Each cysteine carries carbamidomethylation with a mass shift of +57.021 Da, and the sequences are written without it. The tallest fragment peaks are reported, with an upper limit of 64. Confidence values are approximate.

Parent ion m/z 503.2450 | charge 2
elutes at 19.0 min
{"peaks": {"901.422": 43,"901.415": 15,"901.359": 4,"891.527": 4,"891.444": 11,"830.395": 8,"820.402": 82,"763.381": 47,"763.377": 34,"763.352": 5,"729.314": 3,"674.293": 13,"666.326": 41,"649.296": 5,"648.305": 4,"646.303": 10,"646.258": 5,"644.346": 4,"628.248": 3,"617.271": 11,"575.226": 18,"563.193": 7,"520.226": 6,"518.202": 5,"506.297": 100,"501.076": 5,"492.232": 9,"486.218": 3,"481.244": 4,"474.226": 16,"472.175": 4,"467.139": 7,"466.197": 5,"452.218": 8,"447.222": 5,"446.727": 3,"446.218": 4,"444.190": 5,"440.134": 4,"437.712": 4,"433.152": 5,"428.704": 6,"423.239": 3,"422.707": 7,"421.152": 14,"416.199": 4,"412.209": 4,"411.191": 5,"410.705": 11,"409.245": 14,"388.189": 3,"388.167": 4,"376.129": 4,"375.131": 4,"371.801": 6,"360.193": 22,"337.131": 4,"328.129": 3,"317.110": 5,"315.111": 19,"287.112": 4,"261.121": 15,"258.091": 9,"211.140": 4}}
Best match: NAGPCPYVK
Confidence: secure
Other candidates: none found
Formula: C44H68N12O13S
Calculated monoisotopic mass: 1004.4750 Da
Source protein: Tat pathway signal sequence domain protein (CCNA_03909, A0A0H3ID02)
Protein positions: 62-70
Ions assigned: 409.245 (y3), 506.297 (y4), 666.326 (y5), 763.381 (y6), 820.402 (y7), 410.705 (y7++), 891.444 (y8), 649.296 (y5-NH3), 437.712 (y8-NH3++), 258.091 (internal PC), 261.121 (internal PY), 315.111 (internal GPC), 360.193 (internal PYV), 421.152 (internal CPY), 520.226 (internal CPYV), 617.271 (internal PCPYV)

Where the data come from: The sample under study is from Caulobacter vibrioides NA1000. The sample: strain: NA1000; material: whole cells. Cleaved with trypsin. Instrument: timsTOF Pro.